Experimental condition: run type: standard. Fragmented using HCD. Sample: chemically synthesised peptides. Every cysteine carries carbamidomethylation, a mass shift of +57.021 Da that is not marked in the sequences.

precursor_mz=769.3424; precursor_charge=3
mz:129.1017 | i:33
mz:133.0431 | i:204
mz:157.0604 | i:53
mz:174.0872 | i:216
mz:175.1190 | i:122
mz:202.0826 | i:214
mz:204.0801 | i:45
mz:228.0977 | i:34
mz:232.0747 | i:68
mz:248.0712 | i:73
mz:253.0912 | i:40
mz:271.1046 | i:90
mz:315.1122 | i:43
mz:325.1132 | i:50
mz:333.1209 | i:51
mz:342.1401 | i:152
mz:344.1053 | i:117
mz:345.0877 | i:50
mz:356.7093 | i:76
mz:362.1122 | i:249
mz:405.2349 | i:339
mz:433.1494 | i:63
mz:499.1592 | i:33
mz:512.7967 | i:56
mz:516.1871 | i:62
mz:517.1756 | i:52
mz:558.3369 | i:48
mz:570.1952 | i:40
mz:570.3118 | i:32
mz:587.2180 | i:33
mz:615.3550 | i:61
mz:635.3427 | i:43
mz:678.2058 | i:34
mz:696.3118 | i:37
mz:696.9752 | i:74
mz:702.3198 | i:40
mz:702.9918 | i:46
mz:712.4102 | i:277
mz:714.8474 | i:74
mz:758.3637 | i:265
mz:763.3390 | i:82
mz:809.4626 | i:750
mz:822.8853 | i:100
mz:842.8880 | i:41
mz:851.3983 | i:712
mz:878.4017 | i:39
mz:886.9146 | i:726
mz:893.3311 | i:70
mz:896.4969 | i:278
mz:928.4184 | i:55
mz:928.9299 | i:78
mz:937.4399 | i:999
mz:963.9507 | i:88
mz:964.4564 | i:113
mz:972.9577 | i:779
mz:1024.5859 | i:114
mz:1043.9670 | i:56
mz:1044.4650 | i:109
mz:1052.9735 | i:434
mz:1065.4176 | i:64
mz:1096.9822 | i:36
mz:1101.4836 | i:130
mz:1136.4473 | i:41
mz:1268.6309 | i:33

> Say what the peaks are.
133.04 -> imm C(cam), 174.09 -> a2, 175.12 -> y1, 202.08 -> b2, 204.08 -> int. CA-CO, 232.07 -> int. CA, 248.07 -> int. SC, 315.11 -> int. CAT-H2O, 333.12 -> int. CAT, 344.11 -> b3-H2O, 345.09 -> b3-NH3, 356.71 -> y7++, 362.11 -> b3, 405.23 -> y8++, 433.15 -> b4, 512.80 -> y10++, 516.19 -> b5-H2O, 517.18 -> b5-NH3, 558.34 -> y5, 570.31 -> y11++, 587.22 -> b6-H2O, 615.36 -> y6, 702.32 -> y20+++, 712.41 -> y7, 714.85 -> y13++, 758.36 -> y14++, 763.34 -> p-H2O+++, 809.46 -> y8, 822.89 -> y15++, 842.89 -> y16-NH3++, 851.40 -> y16++, 878.40 -> y17-NH3++, 886.91 -> y17++, 896.50 -> y9, 928.93 -> y18-NH3++, 937.44 -> y18++, 963.95 -> y19-H2O++, 964.46 -> y19-H2O++ iso1, 972.96 -> y19++, 1024.59 -> y10, 1043.97 -> y20-H2O++, 1044.47 -> y20-NH3++, 1052.97 -> y20++

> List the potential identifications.
NSCATAGESCEDKSPPGPASKR (99%)